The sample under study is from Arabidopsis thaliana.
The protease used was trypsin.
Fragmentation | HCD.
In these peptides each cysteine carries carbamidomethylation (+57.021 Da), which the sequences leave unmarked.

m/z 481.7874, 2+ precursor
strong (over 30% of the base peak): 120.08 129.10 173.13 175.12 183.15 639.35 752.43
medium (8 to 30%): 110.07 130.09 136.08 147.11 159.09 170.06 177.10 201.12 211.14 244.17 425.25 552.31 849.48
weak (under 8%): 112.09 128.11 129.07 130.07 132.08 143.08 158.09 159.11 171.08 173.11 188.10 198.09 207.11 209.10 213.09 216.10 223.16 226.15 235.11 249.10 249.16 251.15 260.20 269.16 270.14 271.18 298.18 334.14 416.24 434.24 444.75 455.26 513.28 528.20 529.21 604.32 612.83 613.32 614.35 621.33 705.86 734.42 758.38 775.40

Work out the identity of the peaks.
112.09 immonium R-NH3; 136.08 immonium Y; 158.09 y1-NH3; 173.13 internal LS-CO; 175.12 y1; 183.15 a2; 201.12 internal LS; 211.14 b2; 271.18 y2-NH3; 298.18 internal PLS; 416.24 y7-H2O++; 425.25 y7++; 434.24 y3-NH3; 552.31 y4; 621.33 y5-H2O; 639.35 y5; 734.42 y6-H2O; 752.43 y6; 849.48 y7

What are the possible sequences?
IPLSTYLR, probability 99%

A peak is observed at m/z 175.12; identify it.
At m/z 175.12: y1, corresponding to the last residue (R), charge 1+.

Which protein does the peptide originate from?
Large ribosomal subunit protein eL21z/eL21y (RPL21A, Q43291), residues 25 to 32; it is shared, with other genes numbering 4.